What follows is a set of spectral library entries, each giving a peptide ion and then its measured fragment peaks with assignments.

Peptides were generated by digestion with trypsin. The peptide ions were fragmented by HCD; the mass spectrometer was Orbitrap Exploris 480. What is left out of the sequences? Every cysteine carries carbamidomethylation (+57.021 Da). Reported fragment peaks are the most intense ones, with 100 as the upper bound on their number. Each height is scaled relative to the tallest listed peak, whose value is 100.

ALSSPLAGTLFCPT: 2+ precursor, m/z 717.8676
120.081 (9) (imm(F))
129.102 (1)
133.043 (10) (imm(C(cam)))
136.076 (2)
147.113 (1)
157.061 (1)
157.133 (6) (a2)
159.113 (2)
165.101 (2)
173.128 (1) (internal LS-CO)
183.149 (3) (internal PL-CO)
185.128 (7) (b2)
199.107 (5) (y2-H2O)
201.123 (1) (internal LS)
211.144 (3) (internal PL)
217.118 (100) (y2)
227.175 (1)
254.148 (4) (b3-H2O)
258.090 (2) (internal CP)
272.159 (3) (b3)
282.180 (3) (internal PLA)
308.106 (3) (internal FC)
323.171 (1)
341.181 (4) (b4-H2O)
359.138 (5) (y3-H2O)
359.191 (1) (b4)
360.126 (2)
367.196 (1)
369.212 (1) (internal SPLA)
377.148 (17) (y3)
419.228 (1) (internal GTLF)
420.222 (1)
421.192 (3) (internal LFC)
422.241 (2)
427.217 (2)
438.233 (2) (b5-H2O)
440.250 (2) (internal PLAGT)
456.245 (2) (b5)
490.268 (1)
491.260 (1)
509.267 (3)
527.281 (2)
533.305 (1)
535.326 (2)
551.321 (1) (b6-H2O)
553.336 (3) (internal PLAGTL)
561.251 (2)
569.326 (2) (b6)
579.260 (3)
604.341 (1)
614.315 (1)
622.362 (3)
632.282 (2)
640.366 (4) (b7)
649.331 (1)
650.288 (2)
660.330 (1)
678.346 (1)
682.390 (1)
691.379 (1)
697.388 (1) (b8)
700.408 (2)
709.388 (2)
727.398 (1)
762.413 (1)
769.423 (1)
774.420 (2)
777.366 (1) (y7-H2O)
780.428 (4) (b9-H2O)
798.431 (3) (b9)
832.430 (1)
833.397 (3)
834.400 (3)
838.412 (4)
842.416 (2)
856.454 (1)
860.439 (3)
874.458 (1)
875.493 (2)
893.515 (4) (b10-H2O)
911.516 (3) (b10)
937.481 (2)
947.462 (1)
1040.576 (3) (b11-H2O)
1058.575 (3) (b11)
1076.541 (3) (y10)
1104.556 (1)
1165.589 (1)
1182.598 (1)
1200.605 (3) (b12-H2O)
1218.627 (2) (b12)
1266.638 (1)
How sure: very high, 99%

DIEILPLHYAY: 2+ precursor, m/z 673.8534
102.055 (8) (imm(E))
110.072 (12) (imm(H))
120.081 (13)
129.102 (10)
130.086 (3)
133.061 (4)
136.076 (8) (imm(Y))
143.118 (5)
145.097 (6)
147.113 (7)
155.082 (3)
165.054 (4)
173.093 (14)
173.128 (3)
175.119 (4)
182.082 (10) (y1)
185.165 (12)
187.108 (3)
197.129 (5)
199.180 (4) (internal IL-CO)
201.089 (10)
201.123 (100) (a2)
204.134 (6)
211.144 (3) (internal LP)
213.160 (4)
215.139 (12) (internal IE-CO)
226.119 (4)
227.175 (6) (internal IL)
229.118 (46) (b2)
234.144 (5)
241.155 (4)
243.134 (11) (internal IE)
244.165 (5)
270.146 (5)
286.119 (4)
286.176 (14)
288.202 (3)
296.200 (3)
301.130 (7) (internal HY)
305.179 (3)
314.117 (18)
316.114 (4)
328.187 (3)
340.150 (3) (b3-H2O)
342.204 (4)
348.201 (14) (internal PLH)
354.153 (3)
358.161 (59) (b3)
362.203 (6)
371.194 (6)
385.153 (6)
389.210 (6)
399.265 (3)
442.208 (5)
461.289 (4) (internal LPLH)
470.336 (3)
471.248 (20) (b4)
471.329 (3)
483.272 (4)
491.245 (6)
511.266 (11) (internal PLHY)
512.259 (3)
514.199 (2)
553.239 (15) (y4)
582.303 (16) (internal PLHYA)
584.324 (3) (b5)
604.332 (6)
618.344 (6)
624.349 (6)
629.222 (7)
649.372 (4)
695.387 (5)
703.409 (3)
717.418 (5)
720.405 (6)
737.437 (3)
745.377 (4)
747.387 (8)
763.378 (43) (y6)
808.487 (2)
832.441 (16)
834.442 (2)
835.435 (13)
860.469 (16)
866.480 (6)
876.461 (26) (y7)
877.453 (10)
898.510 (4)
937.513 (4)
943.472 (3)
948.517 (14)
959.540 (9)
961.481 (10)
989.533 (9)
1032.525 (4)
1060.581 (6)
1061.601 (12)
1100.572 (4) (y9-H2O)
1118.588 (9) (y9)
1175.685 (3)
How sure: very high, 99%